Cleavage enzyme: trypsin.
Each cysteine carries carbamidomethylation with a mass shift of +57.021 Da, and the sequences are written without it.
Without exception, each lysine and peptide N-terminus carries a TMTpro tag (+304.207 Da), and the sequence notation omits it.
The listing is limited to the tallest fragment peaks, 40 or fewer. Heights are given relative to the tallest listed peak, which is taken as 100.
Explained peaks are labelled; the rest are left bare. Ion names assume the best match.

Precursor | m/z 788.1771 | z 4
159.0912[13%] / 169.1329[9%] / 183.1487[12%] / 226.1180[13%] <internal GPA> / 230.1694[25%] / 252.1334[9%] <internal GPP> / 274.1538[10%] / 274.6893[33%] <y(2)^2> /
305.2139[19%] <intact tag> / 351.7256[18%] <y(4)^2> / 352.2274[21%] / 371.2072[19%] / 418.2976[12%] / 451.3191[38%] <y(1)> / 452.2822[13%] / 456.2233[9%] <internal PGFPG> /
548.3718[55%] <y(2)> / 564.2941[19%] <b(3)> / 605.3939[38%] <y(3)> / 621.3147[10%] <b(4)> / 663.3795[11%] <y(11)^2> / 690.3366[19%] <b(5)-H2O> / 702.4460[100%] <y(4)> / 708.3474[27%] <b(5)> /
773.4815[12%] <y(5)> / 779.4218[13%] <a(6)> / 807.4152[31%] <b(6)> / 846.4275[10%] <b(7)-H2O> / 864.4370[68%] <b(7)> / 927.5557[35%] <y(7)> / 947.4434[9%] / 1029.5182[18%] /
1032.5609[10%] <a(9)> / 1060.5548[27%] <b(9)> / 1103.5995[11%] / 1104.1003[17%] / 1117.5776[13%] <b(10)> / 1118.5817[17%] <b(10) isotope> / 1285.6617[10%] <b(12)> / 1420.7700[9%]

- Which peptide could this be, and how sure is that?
  GSDGSVGPVGPAGPIGSAGPPGFPGAPGPK - high

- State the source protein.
  Collagen alpha-2(I) chain (COL1A2, P08123), residues 235 to 264.

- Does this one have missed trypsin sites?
  No missed cleavages.

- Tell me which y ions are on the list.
  y1, y2, y3, y4, y5, y7 and y11.

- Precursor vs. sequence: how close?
  The calculated value is m/z 788.1773, and the resulting error is -0.3 ppm.